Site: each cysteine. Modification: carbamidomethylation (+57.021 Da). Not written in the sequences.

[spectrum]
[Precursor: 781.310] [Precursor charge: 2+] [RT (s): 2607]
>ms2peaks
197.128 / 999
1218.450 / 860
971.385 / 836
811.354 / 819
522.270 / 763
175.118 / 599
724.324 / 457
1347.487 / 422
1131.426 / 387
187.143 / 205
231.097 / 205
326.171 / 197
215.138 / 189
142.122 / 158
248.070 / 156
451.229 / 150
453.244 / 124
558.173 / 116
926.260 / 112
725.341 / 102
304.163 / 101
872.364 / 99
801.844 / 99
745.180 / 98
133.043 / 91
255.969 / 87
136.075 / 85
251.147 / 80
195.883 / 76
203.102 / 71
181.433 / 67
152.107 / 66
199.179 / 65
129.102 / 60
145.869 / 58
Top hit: LTESCCSSDAFER
P(correct): 90%
Chemical formula: C61H96N18O26S2; Bonds covered: 10 of 12
Assigned peaks: 175.12: y1, 304.16: y2, 451.23: y3, 522.27: y4, 724.32: y6, 811.35: y7, 971.39: y8, 1131.43: y9, 1218.45: y10, 1347.49: y11, 215.14: b2, 197.13: b2-H2O, 326.17: b3-H2O, 187.14: a2, 203.10: internal TE-CO, 231.10: internal TE, 248.07: internal SC, 133.04: Imm-C(cam)

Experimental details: Species: Homo sapiens. Sample conditions: material: cultured cells; fraction: HILIC fraction 13. Proteins were cut into peptides with trypsin. How were the ions fragmented? By HCD.